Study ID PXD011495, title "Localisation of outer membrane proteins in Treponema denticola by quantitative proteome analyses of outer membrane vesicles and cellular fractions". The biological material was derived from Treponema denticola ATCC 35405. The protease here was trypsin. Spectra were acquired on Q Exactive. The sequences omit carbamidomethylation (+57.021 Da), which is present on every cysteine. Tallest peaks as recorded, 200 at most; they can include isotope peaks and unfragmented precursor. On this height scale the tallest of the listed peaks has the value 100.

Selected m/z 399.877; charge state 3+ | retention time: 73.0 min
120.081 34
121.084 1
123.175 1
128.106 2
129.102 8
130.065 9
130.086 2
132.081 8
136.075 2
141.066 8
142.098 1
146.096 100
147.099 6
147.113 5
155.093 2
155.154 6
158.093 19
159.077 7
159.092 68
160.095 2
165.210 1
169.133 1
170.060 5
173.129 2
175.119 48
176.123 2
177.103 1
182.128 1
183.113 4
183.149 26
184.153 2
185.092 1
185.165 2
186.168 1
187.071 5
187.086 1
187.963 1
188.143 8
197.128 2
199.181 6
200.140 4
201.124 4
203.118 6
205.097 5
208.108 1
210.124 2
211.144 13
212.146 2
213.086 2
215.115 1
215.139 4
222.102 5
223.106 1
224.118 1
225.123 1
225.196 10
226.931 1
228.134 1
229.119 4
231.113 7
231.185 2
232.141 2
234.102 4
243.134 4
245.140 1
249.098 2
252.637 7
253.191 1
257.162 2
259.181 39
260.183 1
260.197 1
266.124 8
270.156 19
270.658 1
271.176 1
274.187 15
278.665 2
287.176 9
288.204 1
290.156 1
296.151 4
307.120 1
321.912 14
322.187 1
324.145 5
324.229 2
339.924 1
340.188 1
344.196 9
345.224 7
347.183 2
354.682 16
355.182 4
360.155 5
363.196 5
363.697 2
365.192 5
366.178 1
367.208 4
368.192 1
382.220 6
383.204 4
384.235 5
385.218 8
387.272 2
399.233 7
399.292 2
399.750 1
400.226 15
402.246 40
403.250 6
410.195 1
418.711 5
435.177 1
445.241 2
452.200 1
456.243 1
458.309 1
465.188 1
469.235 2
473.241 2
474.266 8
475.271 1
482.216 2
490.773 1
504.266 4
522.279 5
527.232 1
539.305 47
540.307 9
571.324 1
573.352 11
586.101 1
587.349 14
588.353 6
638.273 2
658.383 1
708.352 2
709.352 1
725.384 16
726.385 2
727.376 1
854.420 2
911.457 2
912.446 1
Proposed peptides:
#1 (+26.02)-IFGEWHQVR (prob. 90%)
PTMs: an acetaldehyde adduct on the N-terminus; Monoisotopic mass: 1196.6091 Da; Matched intensity: 51%; Cleavages seen: 7 of 8; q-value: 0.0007; Protein match: Metallo-beta-lactamase family protein (TDE_1444, Q73MR4); Location: 392-400; Protein's organism: Treponema denticola; Order taken from the database: I1-F2
Identified fragments:
y1 +R	175.12
y2 +V	274.19
y3 +Q	402.25
y4 +H	539.31
y4(2+)	270.16
y5 +W	725.38
y5(2+)	363.20
y6 +E	854.42
b2 +(+26.02)-IF	287.18
b3 +G	344.20
b4 +E	473.24
y1-NH3	158.09
y2-NH3	257.16
y3-H2O	384.24
y3-NH3	385.22
y4-NH3	522.28
y5-NH3	708.35
y5-NH3(2+)	354.68
y6-H2O(2+)	418.71
a2	259.18
a4	445.24
internal-GE-CO	159.08
internal-FG-CO	177.10
internal-GE	187.07
internal-QV-CO	200.14
internal-FG	205.10
internal-QV	228.13
internal-HQ	266.12
internal-WH-CO	296.15
internal-WH	324.15
internal-HQV	365.19
internal-WHQ	452.20
imm F	120.08
imm W	159.09
imm F 13C	121.08
imm W 13C	160.10
y1 13C	176.12
a2 13C	260.18
y4(2+) 13C	270.66
y5-NH3(2+) 13C	355.18
y5(2+) 13C	363.70
y3 13C	403.25
y4 13C	540.31
y5-NH3 13C	709.35
y5 13C	726.39